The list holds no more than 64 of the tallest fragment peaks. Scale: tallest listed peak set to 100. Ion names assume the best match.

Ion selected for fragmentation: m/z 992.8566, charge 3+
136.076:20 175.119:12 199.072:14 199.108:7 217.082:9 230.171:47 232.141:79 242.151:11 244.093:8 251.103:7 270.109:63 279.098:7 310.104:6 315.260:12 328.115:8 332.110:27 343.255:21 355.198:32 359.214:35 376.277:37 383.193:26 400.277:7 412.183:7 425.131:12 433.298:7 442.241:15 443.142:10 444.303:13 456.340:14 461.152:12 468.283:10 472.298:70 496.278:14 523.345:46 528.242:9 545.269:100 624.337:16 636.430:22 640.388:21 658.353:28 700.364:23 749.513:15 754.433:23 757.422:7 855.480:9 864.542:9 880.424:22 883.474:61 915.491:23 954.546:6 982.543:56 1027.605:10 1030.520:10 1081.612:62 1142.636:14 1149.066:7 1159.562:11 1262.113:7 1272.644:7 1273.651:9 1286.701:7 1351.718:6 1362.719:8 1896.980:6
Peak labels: 175.119 y1 | 232.141 y2 | 545.269 y5 | 658.353 y6 | 757.422 y7 | 915.491 y9 | 1030.520 y10 | 1159.562 y11 | 1272.644 y12 | 359.214 b1 | 472.298 b2 | 640.388 b4 | 754.433 b5 | 883.474 b6 | 982.543 b7 | 1081.612 b8 | 528.242 y5-NH3 | 444.303 a2 | 855.480 a6 | 954.546 a7 | 199.072 TD-H2O internal | 199.108 PT internal | 217.082 TD internal | 242.151 LQ internal | 244.093 NE internal | 270.109 PGD internal | 383.193 PGDI internal | 412.183 PANE internal | 496.278 PGDIL internal | 624.337 PGDILQ internal | 230.171 cleaved tag | 1273.651 y12+i
Assignment: [TMT6plex]-EIPANEVVPGDILQLEDGTVIPTDGR (99%)
Modifications: a TMT 6/10/11-plex tag on the N-terminus; Calculated monoisotopic mass: 2975.5654 Da; Backbone bonds with an ion: 16 of 25; Protein match: Plasma membrane ATPase 1 (PMA1, P05030); Protein positions: 190-215; Species: Saccharomyces cerevisiae; Precursor neutral mass: 2975.548 Da; Peptide ends: one end was not made by the enzyme; Stretches of unproven order: P3-A4, P9-Q14, G18-T19, P22-D24

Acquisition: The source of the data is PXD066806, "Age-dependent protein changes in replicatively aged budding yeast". The sample was prepared from Saccharomyces cerevisiae. The sample: strain: BY4743 (diploid); material: isolated nuclei. enzyme=trypsin. The instrument was Q Exactive.